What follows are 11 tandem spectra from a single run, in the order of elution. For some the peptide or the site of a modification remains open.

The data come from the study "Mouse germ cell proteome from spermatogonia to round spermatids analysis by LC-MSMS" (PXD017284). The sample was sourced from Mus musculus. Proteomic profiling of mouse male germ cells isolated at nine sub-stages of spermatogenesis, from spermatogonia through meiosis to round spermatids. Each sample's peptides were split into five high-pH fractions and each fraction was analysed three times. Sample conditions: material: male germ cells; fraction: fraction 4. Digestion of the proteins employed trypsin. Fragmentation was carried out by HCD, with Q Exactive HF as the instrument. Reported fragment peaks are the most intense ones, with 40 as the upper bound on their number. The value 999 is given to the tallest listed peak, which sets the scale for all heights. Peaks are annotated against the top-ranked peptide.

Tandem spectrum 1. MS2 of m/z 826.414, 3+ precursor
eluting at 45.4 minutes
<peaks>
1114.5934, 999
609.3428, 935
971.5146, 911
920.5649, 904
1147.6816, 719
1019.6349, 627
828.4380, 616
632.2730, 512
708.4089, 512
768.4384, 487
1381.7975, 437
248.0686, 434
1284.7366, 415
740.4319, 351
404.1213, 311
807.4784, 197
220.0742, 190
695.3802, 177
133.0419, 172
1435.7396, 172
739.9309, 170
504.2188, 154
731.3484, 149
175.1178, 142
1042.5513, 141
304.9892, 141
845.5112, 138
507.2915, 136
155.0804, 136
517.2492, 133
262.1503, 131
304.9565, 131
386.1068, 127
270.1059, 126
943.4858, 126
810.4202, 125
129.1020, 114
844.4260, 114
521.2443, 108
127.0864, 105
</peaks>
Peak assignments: 1114.5934 -> y10, 971.5146 -> y18²⁺, 632.2730 -> b6, 248.0686 -> b2, 404.1213 -> b4-H2O, 220.0742 -> a2, 695.3802 -> y6, 133.0419 -> a1, 1435.7396 -> y13, 175.1178 -> y1, 507.2915 -> int PPIQA
Proposed peptide: C(+57.02)SSSLPPIQAPSHPPPQPPTQPR at M+1
Match probability: 0.90
Modifications: carbamidomethylation on C1
Intensity explained: 33%
Order not fixed by the main ion series: C1-S2, S3-L5, P7-A10, P11-H13, P14-Q17, P18-P22

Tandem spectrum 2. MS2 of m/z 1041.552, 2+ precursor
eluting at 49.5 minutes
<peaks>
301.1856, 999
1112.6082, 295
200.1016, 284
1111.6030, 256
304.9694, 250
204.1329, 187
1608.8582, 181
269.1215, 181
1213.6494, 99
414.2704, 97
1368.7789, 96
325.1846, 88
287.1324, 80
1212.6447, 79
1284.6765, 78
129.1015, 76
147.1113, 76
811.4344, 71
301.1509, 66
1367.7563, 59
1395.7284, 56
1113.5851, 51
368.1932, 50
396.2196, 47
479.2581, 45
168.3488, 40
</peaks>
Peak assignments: 301.1856 -> y3, 1112.6082 -> y12 isotope, 200.1016 -> b2, 1111.6030 -> y12, 204.1329 -> y2, 269.1215 -> b3-H2O, 1213.6494 -> y13 isotope, 414.2704 -> y4, 325.1846 -> int PVQ, 287.1324 -> b3, 1212.6447 -> y13, 129.1015 -> y1-H2O, 147.1113 -> y1, 301.1509 -> int QAT, 368.1932 -> b4-H2O, 396.2196 -> int PVQA
Proposed peptide: AQSVSPVQATPSGGSAQLLPGK at M+2
Match probability: 0.90
Modifications: none
Intensity explained: 76%
Order not fixed by the main ion series: A1-Q2, V4-A9, P11-L18

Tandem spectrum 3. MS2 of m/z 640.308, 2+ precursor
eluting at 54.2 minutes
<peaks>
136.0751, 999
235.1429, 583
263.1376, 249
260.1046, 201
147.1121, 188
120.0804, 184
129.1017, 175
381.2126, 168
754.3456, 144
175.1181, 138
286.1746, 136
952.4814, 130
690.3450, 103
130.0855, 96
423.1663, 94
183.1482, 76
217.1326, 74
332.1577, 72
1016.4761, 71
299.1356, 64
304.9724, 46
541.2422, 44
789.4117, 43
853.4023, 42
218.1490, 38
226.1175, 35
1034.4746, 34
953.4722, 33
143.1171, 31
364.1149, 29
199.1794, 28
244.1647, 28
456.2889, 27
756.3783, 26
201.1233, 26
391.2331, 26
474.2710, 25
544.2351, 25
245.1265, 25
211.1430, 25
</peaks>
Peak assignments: 136.0751 -> immonium Y, 235.1429 -> a2, 263.1376 -> b2, 147.1121 -> y1, 129.1017 -> y1-H2O, 754.3456 -> y6, 952.4814 -> y8-CH4SO, 690.3450 -> y6-CH4SO, 130.0855 -> y1-NH3, 1016.4761 -> y8, 789.4117 -> y7-CH4SO, 853.4023 -> y7, 364.1149 -> int SEM(+15.99), 391.2331 -> y3, 474.2710 -> y4-CH4SO, 245.1265 -> b2-H2O
Proposed peptide: VYYVSEM(+15.99)MLK at M+1
Match probability: 0.95
Modifications: oxidation on M7
Intensity explained: 64%
Order not fixed by the main ion series: V1-Y2, S5-M7, M8-L9

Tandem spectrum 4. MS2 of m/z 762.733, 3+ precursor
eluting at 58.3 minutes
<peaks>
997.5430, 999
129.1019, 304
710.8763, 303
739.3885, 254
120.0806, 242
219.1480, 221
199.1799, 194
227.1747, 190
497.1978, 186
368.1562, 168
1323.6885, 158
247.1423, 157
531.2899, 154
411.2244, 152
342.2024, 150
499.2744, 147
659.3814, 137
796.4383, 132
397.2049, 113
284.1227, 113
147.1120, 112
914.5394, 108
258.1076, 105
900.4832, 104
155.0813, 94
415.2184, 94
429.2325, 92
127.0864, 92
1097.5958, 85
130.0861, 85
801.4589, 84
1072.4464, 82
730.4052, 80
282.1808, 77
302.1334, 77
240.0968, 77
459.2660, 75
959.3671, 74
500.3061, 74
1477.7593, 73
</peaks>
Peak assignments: 710.8763 -> y13²⁺, 739.3885 -> y14²⁺, 120.0806 -> immonium F, 219.1480 -> a2, 1323.6885 -> y12, 247.1423 -> b2, 659.3814 -> y6, 796.4383 -> y7, 1097.5958 -> y10, 459.2660 -> y4, 1477.7593 -> y14
Proposed peptide: VFTSSSVVGPPETSLHTVVQGR at M+2
Match probability: 0.90
Modifications: none
Intensity explained: 30%
Order not fixed by the main ion series: V1-F2, T3-V8, P11-E12, T13-L15, T17-V18, V19-R22

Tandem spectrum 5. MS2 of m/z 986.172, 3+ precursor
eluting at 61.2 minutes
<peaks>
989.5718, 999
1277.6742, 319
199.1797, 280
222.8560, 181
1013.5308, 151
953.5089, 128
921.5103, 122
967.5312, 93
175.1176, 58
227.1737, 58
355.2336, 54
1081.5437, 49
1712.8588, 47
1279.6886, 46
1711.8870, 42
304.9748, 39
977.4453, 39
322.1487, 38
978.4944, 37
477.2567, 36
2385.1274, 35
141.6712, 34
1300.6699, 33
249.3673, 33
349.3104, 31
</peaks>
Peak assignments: 1277.6742 -> y11, 199.1797 -> a2, 921.5103 -> y8, 175.1176 -> y1, 227.1737 -> b2, 355.2336 -> b3, 1081.5437 -> y9, 1711.8870 -> y15, 322.1487 -> int PSH, 1300.6699 -> y23²⁺
Proposed peptide: LIQSTSEENQIPSHLPVC(+57.02)PSLQHIAR at M+2
Match probability: 0.90
Modifications: carbamidomethylation on C18
Intensity explained: 35%
Order not fixed by the main ion series: S4-I11, P12-L15, P16-V17, P19-A25

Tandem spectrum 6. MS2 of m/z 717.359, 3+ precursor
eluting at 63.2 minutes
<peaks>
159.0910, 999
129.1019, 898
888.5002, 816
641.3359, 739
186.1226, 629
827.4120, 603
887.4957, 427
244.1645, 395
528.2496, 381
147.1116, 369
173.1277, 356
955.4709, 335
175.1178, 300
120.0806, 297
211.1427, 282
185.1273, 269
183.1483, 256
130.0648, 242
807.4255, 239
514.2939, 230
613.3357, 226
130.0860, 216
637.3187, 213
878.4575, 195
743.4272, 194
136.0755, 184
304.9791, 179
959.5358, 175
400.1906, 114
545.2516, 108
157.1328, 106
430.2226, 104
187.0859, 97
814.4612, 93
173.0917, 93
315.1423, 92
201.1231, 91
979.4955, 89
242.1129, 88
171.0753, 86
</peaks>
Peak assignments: 159.0910 -> immonium W, 129.1019 -> y1-H2O, 641.3359 -> b5, 827.4120 -> b6, 528.2496 -> b4, 147.1116 -> y1, 955.4709 -> b7, 807.4255 -> y7, 613.3357 -> a5, 130.0860 -> y1-NH3, 637.3187 -> y5, 878.4575 -> y8, 743.4272 -> y7-CH4SO, 400.1906 -> b3, 814.4612 -> y8-CH4SO, 979.4955 -> y9
Proposed peptide: RQDQLWQQSTAGLTEM(+15.99)LK at M+1
Match probability: 0.99
Modifications: oxidation on M16
Intensity explained: 50%
Order not fixed by the main ion series: R1-D3, Q8-S9, G12-L13, T14-L17

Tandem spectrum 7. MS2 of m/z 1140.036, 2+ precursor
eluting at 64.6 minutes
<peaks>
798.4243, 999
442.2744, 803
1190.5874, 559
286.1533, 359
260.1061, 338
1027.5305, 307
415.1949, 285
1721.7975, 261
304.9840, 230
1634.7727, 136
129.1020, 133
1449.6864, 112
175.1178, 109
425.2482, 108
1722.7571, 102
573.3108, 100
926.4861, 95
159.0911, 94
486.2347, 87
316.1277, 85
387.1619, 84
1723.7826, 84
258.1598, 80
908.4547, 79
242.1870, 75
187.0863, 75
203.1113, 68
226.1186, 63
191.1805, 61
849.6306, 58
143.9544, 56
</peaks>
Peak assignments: 798.4243 -> y7, 442.2744 -> y4, 1190.5874 -> y10, 286.1533 -> b2, 260.1061 -> int C(+57.02)V, 1027.5305 -> y9, 415.1949 -> b3, 1721.7975 -> y15, 1634.7727 -> y14, 1449.6864 -> y12, 175.1178 -> y1, 425.2482 -> y4-NH3, 573.3108 -> y5, 926.4861 -> y8, 159.0911 -> immonium W, 486.2347 -> b4, 316.1277 -> int WE, 387.1619 -> int WEA, 258.1598 -> a2, 226.1186 -> int QP
Proposed peptide: VWEAASGQC(+57.02)VYTQPQMPGLR at M+1
Match probability: 0.99
Modifications: carbamidomethylation on C9
Intensity explained: 83%
Order not fixed by the main ion series: V1-W2, G7-Q8, C9-V10, P14-Q15, P17-L19

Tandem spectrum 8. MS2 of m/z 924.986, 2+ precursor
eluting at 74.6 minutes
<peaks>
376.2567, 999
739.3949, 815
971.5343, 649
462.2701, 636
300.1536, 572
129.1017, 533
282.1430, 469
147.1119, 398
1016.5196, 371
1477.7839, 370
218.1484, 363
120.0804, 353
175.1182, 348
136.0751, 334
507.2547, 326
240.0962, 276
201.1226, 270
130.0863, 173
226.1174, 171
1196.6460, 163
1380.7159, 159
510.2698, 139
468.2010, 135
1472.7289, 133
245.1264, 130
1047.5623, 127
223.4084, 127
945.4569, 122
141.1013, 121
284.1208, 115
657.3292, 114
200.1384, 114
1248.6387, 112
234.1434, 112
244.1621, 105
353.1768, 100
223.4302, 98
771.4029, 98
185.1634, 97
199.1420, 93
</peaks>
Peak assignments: 739.3949 -> y14²⁺, 971.5343 -> y9, 462.2701 -> y4, 300.1536 -> b3, 129.1017 -> y1-H2O, 282.1430 -> b3-H2O, 147.1119 -> y1, 1477.7839 -> y14, 218.1484 -> y2, 120.0804 -> immonium F, 507.2547 -> int PPSPQ, 201.1226 -> y2-NH3, 130.0863 -> y1-NH3, 226.1174 -> int PQ, 1196.6460 -> y11, 1380.7159 -> y13, 510.2698 -> int PPMLA, 245.1264 -> int PF, 200.1384 -> y2-H2O, 353.1768 -> b4-H2O
Proposed peptide: ADLAPPSPQPPMLAPFAK at M+1
Match probability: 0.90
Modifications: none
Intensity explained: 63%
Order not fixed by the main ion series: A1-L3, P6-S7, P8-Q9, P10-A14, P15-F16

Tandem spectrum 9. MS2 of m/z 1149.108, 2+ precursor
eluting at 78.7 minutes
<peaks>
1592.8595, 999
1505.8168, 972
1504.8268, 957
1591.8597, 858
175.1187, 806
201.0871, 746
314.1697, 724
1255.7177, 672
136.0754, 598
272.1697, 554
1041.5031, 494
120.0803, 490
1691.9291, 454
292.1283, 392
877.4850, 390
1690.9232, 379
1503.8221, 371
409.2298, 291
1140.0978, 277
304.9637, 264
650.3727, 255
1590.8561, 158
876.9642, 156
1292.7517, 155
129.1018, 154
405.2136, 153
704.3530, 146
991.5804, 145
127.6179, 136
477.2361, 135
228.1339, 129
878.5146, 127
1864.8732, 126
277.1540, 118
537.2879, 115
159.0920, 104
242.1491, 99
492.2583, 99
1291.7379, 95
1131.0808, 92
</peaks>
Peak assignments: 1592.8595 -> y14 2nd isotope, 1504.8268 -> y13 isotope, 1591.8597 -> y14 isotope, 175.1187 -> y1, 201.0871 -> b2, 314.1697 -> b3, 136.0754 -> immonium Y, 272.1697 -> y2, 1503.8221 -> y13, 409.2298 -> y3, 650.3727 -> y5, 1590.8561 -> y14, 1292.7517 -> y11 isotope, 405.2136 -> int LYQ, 704.3530 -> b6, 477.2361 -> b4, 537.2879 -> y4, 1291.7379 -> y11
Proposed peptide: AELYQVSPDSTLLQVLQHPR at M+3
Match probability: 0.99
Modifications: none
Intensity explained: 56%
Order not fixed by the main ion series: A1-E2, Q5-V6, P8-D9, S10-V15

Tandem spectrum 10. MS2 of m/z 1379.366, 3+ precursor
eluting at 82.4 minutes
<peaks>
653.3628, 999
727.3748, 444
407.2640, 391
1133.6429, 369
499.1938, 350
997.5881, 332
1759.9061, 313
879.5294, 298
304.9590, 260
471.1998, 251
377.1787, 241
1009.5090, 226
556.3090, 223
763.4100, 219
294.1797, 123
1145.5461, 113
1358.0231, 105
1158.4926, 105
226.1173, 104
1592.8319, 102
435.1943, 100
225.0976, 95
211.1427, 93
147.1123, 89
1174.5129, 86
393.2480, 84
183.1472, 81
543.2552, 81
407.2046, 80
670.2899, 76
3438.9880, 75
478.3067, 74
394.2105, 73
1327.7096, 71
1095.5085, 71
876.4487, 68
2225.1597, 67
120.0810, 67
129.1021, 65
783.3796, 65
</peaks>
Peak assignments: 499.1938 -> b4, 879.5294 -> y7, 471.1998 -> a4, 377.1787 -> int NYV, 556.3090 -> y4, 294.1797 -> y2, 1158.4926 -> b10, 1592.8319 -> y13, 435.1943 -> b4-CH4SO, 147.1123 -> y1, 393.2480 -> y3, 1327.7096 -> y11, 2225.1597 -> y19, 120.0810 -> immonium F, 129.1021 -> y1-H2O
Proposed peptide: VM(+15.99)DHPGNYVEPTIVTGLAHDAPIVHQETFAPILYVFK at M+1
Match probability: 0.90
Modifications: oxidation on M2
Intensity explained: 31%
Order not fixed by the main ion series: V1-H4, P5-E10, P11-A18, H19-V24, H25-Q26, E27-A30, P31-L33

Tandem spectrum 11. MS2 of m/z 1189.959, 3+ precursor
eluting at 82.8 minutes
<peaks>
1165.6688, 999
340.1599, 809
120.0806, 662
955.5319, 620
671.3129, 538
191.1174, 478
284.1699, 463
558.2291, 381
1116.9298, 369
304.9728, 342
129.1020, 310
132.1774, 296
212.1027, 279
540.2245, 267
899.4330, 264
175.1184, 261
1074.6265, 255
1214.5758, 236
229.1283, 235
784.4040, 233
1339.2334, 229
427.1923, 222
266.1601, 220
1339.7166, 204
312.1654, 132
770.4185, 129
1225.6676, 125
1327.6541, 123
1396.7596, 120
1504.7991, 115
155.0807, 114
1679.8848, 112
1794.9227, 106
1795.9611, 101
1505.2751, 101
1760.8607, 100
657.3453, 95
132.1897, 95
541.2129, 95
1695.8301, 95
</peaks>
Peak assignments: 1165.6688 -> y11, 340.1599 -> int PGGQ, 120.0806 -> immonium F, 955.5319 -> y9, 191.1174 -> a2, 284.1699 -> y2, 558.2291 -> int PGGQSM, 129.1020 -> y1-H2O, 212.1027 -> int PGG, 1339.2334 -> y25²⁺, 427.1923 -> int PGGQS, 266.1601 -> y2-H2O, 1504.7991 -> y28²⁺, 1794.9227 -> y17
Proposed peptide: AFPGGQSMILDSEVLLIDNNTGKPLPFGTLGVHK at M+2
Match probability: 0.55